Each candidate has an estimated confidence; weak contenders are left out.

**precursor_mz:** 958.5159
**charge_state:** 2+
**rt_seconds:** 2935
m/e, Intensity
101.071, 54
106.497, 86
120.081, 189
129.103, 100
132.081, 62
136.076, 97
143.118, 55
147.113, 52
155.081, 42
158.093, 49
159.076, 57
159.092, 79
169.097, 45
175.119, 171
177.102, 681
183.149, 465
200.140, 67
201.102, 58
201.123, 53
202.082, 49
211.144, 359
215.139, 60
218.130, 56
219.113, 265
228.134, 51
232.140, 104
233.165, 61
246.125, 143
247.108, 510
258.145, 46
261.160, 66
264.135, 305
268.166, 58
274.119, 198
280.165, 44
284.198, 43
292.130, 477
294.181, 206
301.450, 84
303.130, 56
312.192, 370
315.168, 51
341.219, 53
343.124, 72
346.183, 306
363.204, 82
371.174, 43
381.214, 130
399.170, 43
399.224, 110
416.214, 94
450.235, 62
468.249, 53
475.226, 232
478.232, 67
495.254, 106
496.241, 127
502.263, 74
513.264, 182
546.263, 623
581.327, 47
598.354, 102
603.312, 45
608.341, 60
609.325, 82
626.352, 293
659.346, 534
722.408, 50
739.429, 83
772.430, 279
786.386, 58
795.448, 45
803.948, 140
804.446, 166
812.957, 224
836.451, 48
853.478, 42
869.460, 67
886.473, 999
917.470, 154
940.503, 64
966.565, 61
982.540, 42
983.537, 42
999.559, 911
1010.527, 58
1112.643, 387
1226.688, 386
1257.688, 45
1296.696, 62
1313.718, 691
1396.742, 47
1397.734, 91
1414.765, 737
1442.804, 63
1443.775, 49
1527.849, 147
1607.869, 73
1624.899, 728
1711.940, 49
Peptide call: [+57.0215]-FSPLTSNLINLLAENGR [strong]
Modified residues: carbamidomethylation on the N-terminus
Calculated monoisotopic mass: 1915.0163 Da
Mass error: +0.5 ppm
Matched intensity: 77%
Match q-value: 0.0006
Taxon: Equus caballus
Precursor neutral mass: 1915.017 Da
Fragment annotation: 120.081 (immonium F) | 158.093 (y1-17) | 175.119 (y1) | 177.102 (a1) | 183.149 (int PL-28) | 200.140 (int NL-28) | 202.082 (int SN) | 211.144 (int PL) | 215.139 (int LT) | 228.134 (int NL) | 232.140 (y2) | 264.135 (a2) | 274.119 (b2-18) | 292.130 (b2) | 294.181 (int PLT-18) | 303.130 (int TSN) | 312.192 (int PLT) | 315.168 (int SNL) | 341.219 (int NLI) | 346.183 (y3) | 371.174 (b3-18) | 399.224 (int SPLT) | 416.214 (int LTSN) | 475.226 (y4) | 502.263 (b4) | 513.264 (int PLTSN) | 546.263 (y5) | 603.312 (b5) | 626.352 (int PLTSNL) | 659.346 (y6) | 772.430 (y7) | 786.386 (b7-18) | 803.948 (y15-18^2) | 804.446 (y15-17^2) | 812.957 (y15^2) | 886.473 (y8) | 917.470 (b8) | 982.540 (y9-17) | 983.537 (y9-17+i) | 999.559 (y9) | 1112.643 (y10) | 1226.688 (y11) | 1257.688 (b11) | 1296.696 (y12-17) | 1313.718 (y12) | 1396.742 (y13-18) | 1397.734 (y13-17) | 1414.765 (y13) | 1527.849 (y14) | 1607.869 (y15-17) | 1624.899 (y15) | 1711.940 (y16)

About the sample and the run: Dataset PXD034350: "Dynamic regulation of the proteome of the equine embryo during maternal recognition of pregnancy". The sample was obtained from Equus caballus. The study examines how the proteome and transcriptome of the equine embryo change during maternal recognition of pregnancy. Embryos were collected by uterine flushing from mares on days 10 to 13 after ovulation, and proteins were compared mainly between small (≤5 mm) and large (≥7 mm) embryos. Conditions of this sample: material: embryo (conceptus). Digestion was done with trypsin. Measured on Q Exactive HF (HCD).